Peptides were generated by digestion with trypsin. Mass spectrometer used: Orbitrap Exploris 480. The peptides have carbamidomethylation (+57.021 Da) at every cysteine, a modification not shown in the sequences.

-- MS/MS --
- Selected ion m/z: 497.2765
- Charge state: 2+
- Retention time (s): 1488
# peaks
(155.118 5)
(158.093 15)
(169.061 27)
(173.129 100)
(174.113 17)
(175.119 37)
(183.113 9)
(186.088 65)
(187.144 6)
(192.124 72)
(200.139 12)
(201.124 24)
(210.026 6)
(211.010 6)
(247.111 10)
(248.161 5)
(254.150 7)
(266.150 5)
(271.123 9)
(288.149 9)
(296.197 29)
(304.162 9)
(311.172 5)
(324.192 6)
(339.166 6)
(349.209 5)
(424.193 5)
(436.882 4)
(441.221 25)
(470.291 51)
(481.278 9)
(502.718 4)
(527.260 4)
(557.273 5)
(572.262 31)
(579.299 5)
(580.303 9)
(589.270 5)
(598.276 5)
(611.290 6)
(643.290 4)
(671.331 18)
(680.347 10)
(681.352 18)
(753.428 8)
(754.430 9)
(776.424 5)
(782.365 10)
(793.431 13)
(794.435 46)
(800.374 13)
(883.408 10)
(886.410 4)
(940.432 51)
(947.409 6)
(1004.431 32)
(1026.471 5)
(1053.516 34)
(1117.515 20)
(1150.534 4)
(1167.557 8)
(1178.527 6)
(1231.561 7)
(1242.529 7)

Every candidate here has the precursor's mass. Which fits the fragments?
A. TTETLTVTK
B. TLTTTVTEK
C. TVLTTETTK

TVLTTETTK, listed as C.

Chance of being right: 0.99
Fragment matches:
173.129 → a2
183.113 → b2-H2O
201.124 → b2
248.161 → y2
296.197 → b3-H2O
349.209 → y3
579.299 → y5
680.347 → y6
793.431 → y7